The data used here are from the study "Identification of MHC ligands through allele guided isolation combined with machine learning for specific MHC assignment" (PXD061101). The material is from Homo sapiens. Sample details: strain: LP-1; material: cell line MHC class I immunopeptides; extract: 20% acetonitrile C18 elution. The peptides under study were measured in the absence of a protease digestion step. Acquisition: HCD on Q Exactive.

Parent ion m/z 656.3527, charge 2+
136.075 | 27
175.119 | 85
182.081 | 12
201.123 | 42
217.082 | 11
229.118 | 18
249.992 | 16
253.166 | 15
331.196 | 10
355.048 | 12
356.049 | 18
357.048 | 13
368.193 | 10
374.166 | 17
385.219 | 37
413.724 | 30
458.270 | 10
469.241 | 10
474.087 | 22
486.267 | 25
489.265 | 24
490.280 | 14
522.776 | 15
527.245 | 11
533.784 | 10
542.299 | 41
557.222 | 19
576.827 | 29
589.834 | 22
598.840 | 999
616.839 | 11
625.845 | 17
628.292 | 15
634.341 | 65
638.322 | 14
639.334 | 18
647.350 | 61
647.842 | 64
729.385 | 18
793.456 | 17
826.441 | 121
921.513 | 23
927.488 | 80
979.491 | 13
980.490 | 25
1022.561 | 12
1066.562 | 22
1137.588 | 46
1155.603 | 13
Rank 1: DIRTPPLQSER [0.99]
Molecular formula: C55H94N18O19
Calculated mass: 1310.6943 Da
Error: -2.6 ppm
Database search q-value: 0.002
Species: Homo sapiens
Residues whose order the peaks leave open: P6-L7, S9-E10
Marked peaks: 175.12 y_1; 729.39 y_6; 826.44 y_7; 413.72 y_7^2+; 927.49 y_8; 542.30 y_9^2+; 598.84 y_10^2+; 229.12 b_2; 385.22 b_3; 486.27 b_4; 793.46 b_7; 921.51 b_8; 1137.59 b_10; 374.17 y_3-NH3; 1066.56 y_9-NH3; 533.78 y_9-NH3^2+; 589.83 y_10-H2O^2+; 368.19 b_3-NH3; 469.24 b_4-NH3; 201.12 a_2; 458.27 a_4; 647.35 precursor-H2O^2+; 647.84 precursor-NH3^2+; 217.08 SE internal